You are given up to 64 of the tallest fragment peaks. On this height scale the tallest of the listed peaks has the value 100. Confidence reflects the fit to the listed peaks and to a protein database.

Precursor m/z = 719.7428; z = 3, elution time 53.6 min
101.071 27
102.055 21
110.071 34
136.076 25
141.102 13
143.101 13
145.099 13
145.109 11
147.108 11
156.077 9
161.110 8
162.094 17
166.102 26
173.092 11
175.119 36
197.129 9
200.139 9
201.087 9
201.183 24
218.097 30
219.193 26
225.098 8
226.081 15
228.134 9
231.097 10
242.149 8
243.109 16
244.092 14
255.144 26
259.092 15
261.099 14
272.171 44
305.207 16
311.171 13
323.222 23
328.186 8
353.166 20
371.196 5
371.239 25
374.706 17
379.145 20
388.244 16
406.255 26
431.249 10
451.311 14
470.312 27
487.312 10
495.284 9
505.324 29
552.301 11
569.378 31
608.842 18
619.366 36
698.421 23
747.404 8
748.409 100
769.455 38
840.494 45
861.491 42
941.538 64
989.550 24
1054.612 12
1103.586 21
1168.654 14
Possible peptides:
* (itraq8)-TVNELQNLTAAEVVVPR: firm, 99%
PTMs: an iTRAQ 8-plex tag on the N-terminus
Formula: C87[13C]7H161N26[15N]O30
Calculated mass: 2156.2108 Da
Explained intensity: 62%
Backbone bonds with an ion: 16 of 16
Observed mass: 2156.207 Da
Peak labels:
101.071  imm Q
102.055  imm E
173.092  internal-TA
175.119  y(1)+
197.129  internal-VP
200.139  internal-NL-CO
201.087  internal-AE
226.081  internal-NE-H2O
228.134  internal-NL
242.149  internal-LQ
243.109  internal-QN
244.092  internal-NE
255.144  y(2)-NH3+
272.171  y(2)+
328.186  internal-EVV
371.239  y(3)+
406.255  b(1)+
470.312  y(4)+
487.312  b(2)-H2O+
505.324  b(2)+
569.378  y(5)+
619.366  b(3)+
698.421  y(6)+
748.409  b(4)+
769.455  y(7)+
840.494  y(8)+
861.491  b(5)+
941.538  y(9)+
989.550  b(6)+
1054.612  y(10)+
1103.586  b(7)+
1168.654  y(11)+

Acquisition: Proteolysis: trypsin. Recorded on Q Exactive.